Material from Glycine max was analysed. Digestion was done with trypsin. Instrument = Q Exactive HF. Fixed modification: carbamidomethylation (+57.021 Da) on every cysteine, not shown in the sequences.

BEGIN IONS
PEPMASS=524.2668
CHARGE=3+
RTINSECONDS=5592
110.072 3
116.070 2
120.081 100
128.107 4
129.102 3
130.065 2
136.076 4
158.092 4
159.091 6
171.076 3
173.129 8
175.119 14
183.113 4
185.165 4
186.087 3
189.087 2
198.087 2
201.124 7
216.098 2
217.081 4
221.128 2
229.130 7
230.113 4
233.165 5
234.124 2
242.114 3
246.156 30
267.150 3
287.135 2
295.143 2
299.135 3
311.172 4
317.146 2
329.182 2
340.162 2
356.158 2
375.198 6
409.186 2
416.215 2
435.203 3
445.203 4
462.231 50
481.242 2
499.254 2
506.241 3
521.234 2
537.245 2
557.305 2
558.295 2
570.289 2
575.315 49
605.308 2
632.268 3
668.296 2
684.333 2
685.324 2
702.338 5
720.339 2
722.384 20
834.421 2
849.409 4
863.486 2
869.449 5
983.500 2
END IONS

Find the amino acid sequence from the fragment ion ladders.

Since the precursor at m/z 524.2668 has charge 3+, its neutral mass is 1569.779 Da.

The y ladder begins at 19.018 (water plus a proton) and is read from the C-terminus:
y1 175.119: +156.101 = R
y2 246.156: +71.037 = A
y3 375.198: +129.042 = E
y4 462.231: +87.033 = S
y5 575.315: +113.084 = L/I
y6 722.384: +147.069 = F
y7 869.449: +147.065 = F
y8 983.500: +114.051 = N
MH+ minus the last y ion: 587.29 = a gap (residues unknown)

b ions: N-terminus first, starting mass one proton (1.007):
b2 201.124: +200.117 = possibly L/I + S, or T + V
b3 329.182: +128.058 = Q
b4 416.215: +87.033 = S
b? 702.338: +286.123 = a gap (residues unknown)
b? 849.409: +147.071 = F

Across the two ladders, b 416.215 to the complement of y 983.500: 172.08 = possibly A + T

Reading, N- to C-terminus: [200.117]QS[172.08]NFFLSEAR (unresolved stretches are given as masses). I and L are not distinguished.

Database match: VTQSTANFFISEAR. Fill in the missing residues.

200.117 = VT (calculated 200.116)
172.08 = TA (calculated 172.085)
The peptide's calculated mass is 1569.779 Da.

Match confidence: 0.99
Annotated peaks:
120.081  imm F
158.092  y1-NH3
171.076  int(ST-H2O)
173.129  a2
175.119  y1
183.113  b2-H2O
186.087  int(AN)
189.087  int(ST)
198.087  int(QS-H2O)
201.124  b2
216.098  int(QS)
217.081  int(SE)
229.130  y2-NH3
230.113  int(TQ)
246.156  y2
267.150  int(FF-CO)
287.135  int(TAN)
295.143  int(FF)
299.135  int(TQS-H2O)
311.172  b3-H2O
317.146  int(TQS)
329.182  b3
375.198  y3
409.186  int(NFF)
416.215  b4
445.203  y4-NH3
462.231  y4
499.254  b5-H2O
557.305  y5-H2O
570.289  b6-H2O
575.315  y5
684.333  b7-H2O
702.338  b7
722.384  y6
849.409  b8
869.449  y7
983.500  y8